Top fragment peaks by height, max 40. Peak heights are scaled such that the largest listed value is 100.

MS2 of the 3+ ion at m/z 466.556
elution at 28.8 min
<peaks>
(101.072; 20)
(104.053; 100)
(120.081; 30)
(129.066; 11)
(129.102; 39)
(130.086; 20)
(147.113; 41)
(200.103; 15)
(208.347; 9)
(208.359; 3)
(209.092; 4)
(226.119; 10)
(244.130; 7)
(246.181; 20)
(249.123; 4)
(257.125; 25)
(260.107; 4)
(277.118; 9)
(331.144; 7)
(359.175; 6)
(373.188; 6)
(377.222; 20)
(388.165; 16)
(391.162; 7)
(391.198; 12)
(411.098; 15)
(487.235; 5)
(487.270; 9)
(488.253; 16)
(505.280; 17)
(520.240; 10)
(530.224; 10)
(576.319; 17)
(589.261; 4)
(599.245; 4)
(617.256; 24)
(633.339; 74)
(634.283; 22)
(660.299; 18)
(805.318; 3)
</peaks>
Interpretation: DKFENMGAQMVK
P(correct): 99%
Also possible: none found
Modifications: none
Formula: C59H96N16O19S2
Intensity explained: 90%
Bond coverage: 10 of 11
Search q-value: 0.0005
Measured neutral mass: 1396.646 Da
What each peak is: 101.072 is Q immonium, 104.053 is M immonium, 120.081 is F immonium, 129.066 is internal-GA, 129.102 is y1-H2O, 130.086 is y1-NH3, 147.113 is y1, 200.103 is internal-AQ, 226.119 is b2-H2O, 244.130 is b2, 246.181 is y2, 249.123 is internal-FE-CO, 257.125 is internal-GAQ, 260.107 is internal-QM, 277.118 is internal-FE, 331.144 is internal-AQM, 359.175 is internal-QMV, 373.188 is b3-H2O, 377.222 is y3, 388.165 is internal-MGAQ, 391.162 is internal-FEN, 391.198 is b3, 487.270 is y4-H2O, 488.253 is y4-NH3, 505.280 is y4, 520.240 is b4, 576.319 is y5, 617.256 is b5-NH3, 633.339 is y6, 634.283 is b5, 805.318 is b7-NH3

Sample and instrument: Protease used: trypsin. The peptide ions were fragmented by HCD; the mass spectrometer was Q Exactive HF.